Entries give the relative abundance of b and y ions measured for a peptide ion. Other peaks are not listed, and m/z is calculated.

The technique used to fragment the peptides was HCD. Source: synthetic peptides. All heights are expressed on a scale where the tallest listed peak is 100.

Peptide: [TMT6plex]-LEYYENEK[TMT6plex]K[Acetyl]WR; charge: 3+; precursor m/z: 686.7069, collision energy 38
175.1190=100% <y1>
343.2543=56% <b1>
361.1983=19% <y2>
444.7845=30% <y4(2+)>
472.2969=78% <b2>
509.3058=5% <y5(2+)>
531.3038=12% <y3>
566.3273=24% <y6(2+)>
630.8485=4% <y7(2+)>
635.3602=45% <b3>
712.3802=5% <y8(2+)>
764.4084=17% <b8(2+)>
793.9119=13% <y9(2+)>
798.4235=19% <b4>
849.4612=11% <b9(2+)>
858.4332=12% <y10(2+)>
888.5617=5% <y4>
927.4661=15% <b5>
942.5009=17% <b10(2+)>
1017.6043=2% <y5>
1041.5090=6% <b6>
1131.6472=4% <y6>
1170.5516=8% <b7>
1260.6898=3% <y7>
1423.7532=3% <y8>

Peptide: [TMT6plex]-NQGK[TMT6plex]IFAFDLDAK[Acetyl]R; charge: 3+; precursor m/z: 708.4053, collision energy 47
175.1190=80% <y1>
344.2131=35% <b1>
345.2245=12% <y2>
416.2616=100% <y3>
443.7792=24% <b4(2+)>
472.2717=15% <b2>
500.3212=14% <b5(2+)>
529.2932=13% <b3>
531.2885=7% <y4>
573.8554=13% <b6(2+)>
609.3740=8% <b7(2+)>
644.3726=35% <y5>
682.9082=2% <b8(2+)>
740.4216=13% <b9(2+)>
759.3995=5% <y6>
854.4772=2% <b11(2+)>
886.5511=2% <b4>
906.4680=3% <y7>
977.5051=4% <y8>
1124.5735=5% <y9>
1237.6576=3% <y10>

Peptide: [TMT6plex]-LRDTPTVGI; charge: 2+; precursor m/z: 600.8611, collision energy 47
132.1019=100% <y1>
189.1234=98% <y2>
288.1918=12% <y3>
343.2543=66% <b1>
358.2186=49% <b4(2+)>
406.7450=20% <b5(2+)>
457.2689=98% <b6(2+)>
486.2922=17% <y5>
499.3554=37% <b2>
506.8031=10% <b7(2+)>
535.3138=12% <b8(2+)>
614.3823=54% <b3>
715.4300=17% <b4>
812.4828=7% <b5>
858.4680=5% <y8>
913.5305=32% <b6>

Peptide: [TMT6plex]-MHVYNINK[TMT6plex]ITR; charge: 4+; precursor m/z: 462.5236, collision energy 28
175.1190=8% <y1>
249.6384=31% <b2(2+)>
276.1666=2% <y2>
299.1726=25% <b3(2+)>
361.2107=14% <b1>
373.7579=5% <y4(2+)>
380.7043=10% <b4(2+)>
389.2507=2% <y3>
417.5854=2% <y8(3+)>
430.7794=32% <y5(2+)>
437.7258=18% <b5(2+)>
450.6083=4% <y9(3+)>
486.9479=4% <b8(3+)>
487.3214=28% <y6(2+)>
494.2678=3% <b6(2+)>
496.2946=2% <y10(3+)>
498.2696=92% <b2>
544.3429=92% <y7(2+)>
558.3251=1% <b10(3+)>
597.3380=17% <b3>
625.8746=100% <y8(2+)>
675.4088=9% <y9(2+)>

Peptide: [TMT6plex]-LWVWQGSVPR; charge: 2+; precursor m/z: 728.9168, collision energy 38
175.1190=18% <y1>
272.1717=44% <y2>
343.2543=100% <b1>
371.2401=6% <y3>
458.2722=5% <y4>
515.2936=19% <y5>
529.3336=64% <b2>
628.4020=66% <b3>
643.3522=16% <y6>
814.4813=23% <b4>
829.4315=45% <y7>
928.4999=32% <y8>
942.5399=9% <b5>
999.5613=9% <b6>
1086.5934=20% <b7>
1114.5792=57% <y9>
1185.6617=5% <b8>

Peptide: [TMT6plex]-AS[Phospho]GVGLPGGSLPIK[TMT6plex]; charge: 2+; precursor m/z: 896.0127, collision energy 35
301.2073=21% <b1>
376.2757=70% <y1>
468.2057=9% <b2>
489.3598=6% <y2>
525.2272=2% <b3>
586.4125=100% <y3>
624.2955=15% <b4>
681.3170=11% <b5>
699.4966=10% <y4>
786.5287=4% <y5>
794.4011=31% <b6>
843.5501=7% <y6>
900.5716=6% <y7>
997.6243=88% <y8>
1110.7084=5% <y9>
1167.7299=14% <y10>
1323.8197=8% <y12>
1415.7498=4% <b13>

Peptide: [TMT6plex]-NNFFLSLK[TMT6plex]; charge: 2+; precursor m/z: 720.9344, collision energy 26
344.2131=45% <b1>
376.2757=100% <y1>
458.2561=41% <b2>
489.3598=32% <y2>
576.3918=85% <y3>
605.3245=70% <b3>
689.4759=60% <y4>
752.3929=58% <b4>
836.5443=69% <y5>
865.4769=67% <b5>
952.5090=31% <b6>
983.6127=35% <y6>
1065.5930=41% <b7>

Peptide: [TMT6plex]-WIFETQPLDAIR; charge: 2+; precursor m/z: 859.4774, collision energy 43
175.1190=59% <y1>
288.2030=4% <y2>
359.2401=100% <y3>
416.2495=73% <b1>
474.2671=6% <y4>
529.3336=35% <b2>
676.4020=21% <b3>
684.4039=13% <y6>
805.4446=27% <b4>
906.4922=12% <b5>
913.5101=13% <y8>
1034.5509=7% <b6>
1042.5527=5% <y9>
1189.6212=9% <y10>
1302.7052=6% <y11>

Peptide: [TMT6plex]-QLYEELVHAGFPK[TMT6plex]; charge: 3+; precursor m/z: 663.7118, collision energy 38
120.0811=2% <imm(F)>
237.1679=2% <y2(2+)>
358.2288=11% <b1>
376.2757=14% <y1>
443.2608=20% <y6(2+)>
471.3128=14% <b2>
473.3285=100% <y2>
620.3969=7% <y3>
621.3400=8% <b8(2+)>
634.3762=9% <b3>
656.8586=4% <b9(2+)>
677.4184=32% <y4>
685.3693=5% <b10(2+)>
748.4555=27% <y5>
763.4188=11% <b4>
885.5144=6% <y6>
892.4614=28% <b5>
984.5828=1% <y7>
1005.5454=22% <b6>
1104.6139=15% <b7>

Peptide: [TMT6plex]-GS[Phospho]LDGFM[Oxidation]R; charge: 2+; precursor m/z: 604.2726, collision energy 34
175.1190=100% <y1>
287.1917=24% <b1>
322.1544=7% <y2>
454.1900=25% <b2>
469.2228=4% <y3>
526.2442=99% <y4>
682.3010=66% <b4>
739.3225=22% <b5>
754.3552=14% <y6>
886.3909=22% <b6>

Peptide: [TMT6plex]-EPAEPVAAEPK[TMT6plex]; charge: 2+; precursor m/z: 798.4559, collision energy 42
359.2128=68% <b1>
376.2757=15% <y1>
456.2656=9% <b2>
473.3285=100% <y2>
527.3027=14% <b3>
602.3711=6% <y3>
656.3453=23% <b4>
673.4082=8% <y4>
744.4453=8% <y5>
753.3980=3% <b5>
843.5137=1% <y6>
852.4664=4% <b6>
923.5035=4% <b7>
940.5665=7% <y7>
994.5406=3% <b8>
1123.5833=3% <b9>
1237.6990=2% <y10>

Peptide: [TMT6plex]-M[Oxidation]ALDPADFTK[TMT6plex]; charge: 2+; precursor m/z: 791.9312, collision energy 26
376.2757=9% <y1>
377.2056=9% <b1>
448.2427=5% <b2>
477.3234=5% <y2>
561.3268=9% <b3>
624.3918=32% <y3>
676.3537=59% <b4>
739.4188=5% <y4>
907.5087=100% <y6>
959.4705=14% <b7>
1022.5356=14% <y7>
1135.6196=5% <y8>
1206.6567=9% <y9>